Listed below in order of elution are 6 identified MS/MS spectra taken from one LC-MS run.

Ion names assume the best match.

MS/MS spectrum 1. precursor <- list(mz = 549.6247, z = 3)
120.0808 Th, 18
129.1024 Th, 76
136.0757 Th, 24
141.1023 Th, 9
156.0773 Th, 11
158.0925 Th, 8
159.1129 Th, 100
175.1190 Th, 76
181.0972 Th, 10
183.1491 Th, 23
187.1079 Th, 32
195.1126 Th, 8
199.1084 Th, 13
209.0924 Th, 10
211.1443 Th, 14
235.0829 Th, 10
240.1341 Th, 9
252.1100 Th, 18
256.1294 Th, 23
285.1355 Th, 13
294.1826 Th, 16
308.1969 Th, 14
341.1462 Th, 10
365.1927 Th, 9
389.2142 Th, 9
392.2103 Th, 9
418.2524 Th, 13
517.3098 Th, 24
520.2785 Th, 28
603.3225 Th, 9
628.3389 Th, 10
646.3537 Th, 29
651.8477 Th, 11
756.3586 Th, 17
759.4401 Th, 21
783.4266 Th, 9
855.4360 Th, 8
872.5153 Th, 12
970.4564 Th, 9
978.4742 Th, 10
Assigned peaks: 158.0925 [y1-NH3], 159.1129 [a2], 175.1190 [y1], 183.1491 [internal PL-CO], 187.1079 [b2], 195.1126 [internal PP], 211.1443 [internal PL], 256.1294 [b3-H2O], 308.1969 [internal PPL], 392.2103 [y6^2], 418.2524 [y3], 520.2785 [internal PPLPD], 603.3225 [y10^2], 651.8477 [y11^2], 783.4266 [y6], 978.4742 [y8-NH3]
Best candidate: SVSAPPLPDHLDSRR [99%]
Modifications: none; Formula: C70H115N23O23; Precursor mass error: -0.8 ppm; Bonds covered: 6 of 14; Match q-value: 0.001; Specificity: one end was not made by the enzyme; Order not shown by the fragments: S1-V2, S3-A4, P6-D9, H10-D12, S13-R14

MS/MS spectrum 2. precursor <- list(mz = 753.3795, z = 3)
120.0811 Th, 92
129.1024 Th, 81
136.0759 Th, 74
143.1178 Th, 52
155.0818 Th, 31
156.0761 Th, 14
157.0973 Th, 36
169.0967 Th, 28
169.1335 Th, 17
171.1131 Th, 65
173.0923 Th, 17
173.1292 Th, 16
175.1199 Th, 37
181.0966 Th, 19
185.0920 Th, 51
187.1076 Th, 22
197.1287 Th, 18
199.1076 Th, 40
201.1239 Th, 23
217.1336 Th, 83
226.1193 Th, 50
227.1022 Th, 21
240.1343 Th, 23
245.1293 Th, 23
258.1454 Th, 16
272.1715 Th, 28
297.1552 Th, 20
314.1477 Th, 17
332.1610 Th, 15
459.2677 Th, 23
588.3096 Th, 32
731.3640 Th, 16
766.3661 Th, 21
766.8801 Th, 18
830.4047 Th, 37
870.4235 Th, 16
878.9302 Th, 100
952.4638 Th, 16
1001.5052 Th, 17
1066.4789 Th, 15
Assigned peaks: 120.0811 [immonium F], 143.1178 [a2], 171.1131 [b2], 175.1199 [y1], 226.1193 [internal PGA], 240.1343 [b3-H2O], 258.1454 [b3], 297.1552 [internal PGAA], 314.1477 [internal SPF-H2O], 332.1610 [internal SPF], 459.2677 [y5], 588.3096 [y6], 766.3661 [y16^2], 830.4047 [y18^2], 870.4235 [y19-NH3^2], 878.9302 [y19^2], 952.4638 [y20^2]
Best candidate: AVSPFPGAATGSGGEIRDEGAVGR [90%]
Modifications: none; Formula: C95H152N30O34; Precursor mass error: +3.5 ppm; Bonds covered: 9 of 23; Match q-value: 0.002; Specificity: one end was not made by the enzyme; Order not shown by the fragments: A1-V2, G7-A8, A9-D18, G20-G23

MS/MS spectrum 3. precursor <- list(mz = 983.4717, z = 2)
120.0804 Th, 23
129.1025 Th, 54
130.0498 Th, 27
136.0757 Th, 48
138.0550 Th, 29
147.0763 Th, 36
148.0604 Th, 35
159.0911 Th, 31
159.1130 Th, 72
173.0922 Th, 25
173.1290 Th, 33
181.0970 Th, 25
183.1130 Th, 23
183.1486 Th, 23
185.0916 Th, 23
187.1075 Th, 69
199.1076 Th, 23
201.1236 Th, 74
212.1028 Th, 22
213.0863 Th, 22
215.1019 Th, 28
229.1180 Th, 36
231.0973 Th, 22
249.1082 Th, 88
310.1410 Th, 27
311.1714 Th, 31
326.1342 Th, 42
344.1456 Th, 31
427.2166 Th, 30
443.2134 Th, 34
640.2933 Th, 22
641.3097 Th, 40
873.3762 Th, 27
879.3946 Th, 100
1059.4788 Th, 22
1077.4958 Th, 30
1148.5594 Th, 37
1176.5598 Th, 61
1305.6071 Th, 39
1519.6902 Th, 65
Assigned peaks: 130.0498 [y1-H2O], 136.0757 [immonium Y], 148.0604 [y1], 159.1130 [a2], 173.1290 [internal TV-CO], 181.0970 [internal PT-H2O], 183.1130 [internal TV-H2O], 187.1075 [b2], 199.1076 [internal PT], 201.1236 [internal TV], 212.1028 [internal NP], 215.1019 [internal VD], 229.1180 [internal VE], 231.0973 [y2-H2O], 249.1082 [y2], 326.1342 [internal EVD-H2O], 344.1456 [internal EVD], 427.2166 [internal PTVE], 443.2134 [internal VEVD], 641.3097 [internal PTVEVD], 879.3946 [b8], 1059.4788 [b10-H2O], 1077.4958 [b10], 1176.5598 [b11], 1305.6071 [b12], 1519.6902 [b14]
Best candidate: SVYDSRGNPTVEVDVVTE [90%]
Modifications: none; Formula: C83H132N22O33; Precursor mass error: -2.0 ppm; Bonds covered: 8 of 17; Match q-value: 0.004; Specificity: one end was not made by the enzyme; Order not shown by the fragments: S1-V2, Y3-N8, P9-T10, V13-D14

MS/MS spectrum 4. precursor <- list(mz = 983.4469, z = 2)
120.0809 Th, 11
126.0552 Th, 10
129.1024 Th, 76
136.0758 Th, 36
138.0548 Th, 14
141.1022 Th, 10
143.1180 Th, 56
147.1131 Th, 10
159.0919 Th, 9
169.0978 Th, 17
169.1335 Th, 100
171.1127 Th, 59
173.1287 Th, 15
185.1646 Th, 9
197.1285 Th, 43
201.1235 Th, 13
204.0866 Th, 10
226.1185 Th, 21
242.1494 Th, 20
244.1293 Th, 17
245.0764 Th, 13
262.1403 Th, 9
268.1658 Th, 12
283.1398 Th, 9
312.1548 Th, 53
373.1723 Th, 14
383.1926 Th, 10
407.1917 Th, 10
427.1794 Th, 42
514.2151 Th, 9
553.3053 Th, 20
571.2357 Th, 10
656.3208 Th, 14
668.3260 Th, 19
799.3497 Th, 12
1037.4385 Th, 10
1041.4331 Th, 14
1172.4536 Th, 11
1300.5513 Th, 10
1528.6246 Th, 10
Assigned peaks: 136.0758 [immonium Y], 143.1180 [a2], 171.1127 [b2], 242.1494 [b3], 244.1293 [y3-H2O], 262.1403 [y3], 268.1658 [internal APV], 312.1548 [internal PVD], 373.1723 [internal EDK], 383.1926 [internal APVD], 407.1917 [y4-H2O], 427.1794 [internal PVDD], 514.2151 [internal PVDDS], 553.3053 [b6], 571.2357 [internal PVDDSG], 668.3260 [b7], 1041.4331 [y9], 1528.6246 [y14]
Best candidate: GLAPVDDSGLDEEDKYSGV [90%]
Modifications: none; Formula: C83H128N20O35; Precursor mass error: -3.0 ppm; Bonds covered: 7 of 18; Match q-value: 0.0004; Specificity: one end was not made by the enzyme; Order not shown by the fragments: G1-L2, P4-V5, S8-L10, D11-Y16, S17-V19

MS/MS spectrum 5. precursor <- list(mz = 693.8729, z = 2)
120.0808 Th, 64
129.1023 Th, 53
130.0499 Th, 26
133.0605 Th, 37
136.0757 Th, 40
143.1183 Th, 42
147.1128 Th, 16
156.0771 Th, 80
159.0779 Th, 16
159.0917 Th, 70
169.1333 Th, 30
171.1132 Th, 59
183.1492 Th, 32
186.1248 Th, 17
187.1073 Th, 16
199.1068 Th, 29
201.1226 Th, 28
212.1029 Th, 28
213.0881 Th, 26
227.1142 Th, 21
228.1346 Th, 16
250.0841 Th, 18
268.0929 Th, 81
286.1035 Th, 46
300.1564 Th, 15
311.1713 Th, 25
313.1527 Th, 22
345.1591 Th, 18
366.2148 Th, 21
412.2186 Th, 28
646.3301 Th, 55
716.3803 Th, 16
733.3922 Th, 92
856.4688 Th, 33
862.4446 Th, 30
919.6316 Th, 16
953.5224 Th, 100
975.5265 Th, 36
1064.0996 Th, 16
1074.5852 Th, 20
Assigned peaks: 120.0808 [immonium F], 171.1132 [a2], 199.1068 [b2], 228.1346 [internal GIG], 311.1713 [internal PNV], 313.1527 [b3], 412.2186 [b4], 716.3803 [y7-NH3], 733.3922 [y7], 862.4446 [y8], 975.5265 [y9], 1074.5852 [y10]
Best candidate: TPNVIEPSFGIGR [90%]
Modifications: none; Formula: C62H99N17O19; Precursor mass error: +0.7 ppm; Bonds covered: 5 of 12; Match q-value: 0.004; Specificity: one end was not made by the enzyme; Order not shown by the fragments: T1-P2, P7-R13

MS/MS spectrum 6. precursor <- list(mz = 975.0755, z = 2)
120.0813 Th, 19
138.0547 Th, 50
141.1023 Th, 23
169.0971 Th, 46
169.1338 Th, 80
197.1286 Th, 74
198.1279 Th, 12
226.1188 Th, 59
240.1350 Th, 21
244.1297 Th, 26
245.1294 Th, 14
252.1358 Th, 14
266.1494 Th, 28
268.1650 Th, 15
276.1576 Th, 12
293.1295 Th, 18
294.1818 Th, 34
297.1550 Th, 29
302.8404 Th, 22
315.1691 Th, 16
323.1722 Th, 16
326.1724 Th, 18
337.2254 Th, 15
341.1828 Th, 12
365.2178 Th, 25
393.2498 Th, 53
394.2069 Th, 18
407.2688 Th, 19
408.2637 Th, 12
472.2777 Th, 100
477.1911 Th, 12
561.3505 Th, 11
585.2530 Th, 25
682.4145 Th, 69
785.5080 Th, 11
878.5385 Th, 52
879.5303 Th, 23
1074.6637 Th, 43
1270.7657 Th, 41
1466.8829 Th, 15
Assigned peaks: 226.1188 [b3-H2O], 240.1350 [internal APA], 244.1297 [b3], 266.1494 [internal PAP], 268.1650 [internal APV], 276.1576 [y2], 294.1818 [internal PVP], 297.1550 [b4-H2O], 315.1691 [b4], 326.1724 [internal PVE], 341.1828 [internal ATAP], 365.2178 [internal PAPV], 393.2498 [internal PVPV], 394.2069 [b5-H2O], 407.2688 [internal PVPI], 472.2777 [y4], 682.4145 [y6], 878.5385 [y8], 1074.6637 [y10], 1270.7657 [y12], 1466.8829 [y14]
Best candidate: AATAPAPVPVPVPVPIPVEK [90%]
Modifications: none; Formula: C93H153N21O24; Precursor mass error: -1.7 ppm; Bonds covered: 9 of 19; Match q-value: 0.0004; Specificity: one end was not made by the enzyme; Order not shown by the fragments: A1-T3, P5-A6, P7-V8, P9-V10, P11-V12, P13-V14, P15-I16, P17-V18, E19-K20

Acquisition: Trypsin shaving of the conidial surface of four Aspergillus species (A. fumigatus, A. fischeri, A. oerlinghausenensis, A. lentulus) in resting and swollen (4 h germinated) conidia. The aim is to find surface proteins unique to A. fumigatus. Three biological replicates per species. Trypsin shaving of 1e9 conidia for 5 min at 37 C, filtered, acidified, dried; nanoLC (C18, 90 min gradient) on Q Exactive HF, Top15 DDA, positive mode. The sample: material: conidial surface peptides (trypsin shaving); medium: potato dextrose agar. The peptides result from digestion with trypsin. Data were collected on Q Exactive HF.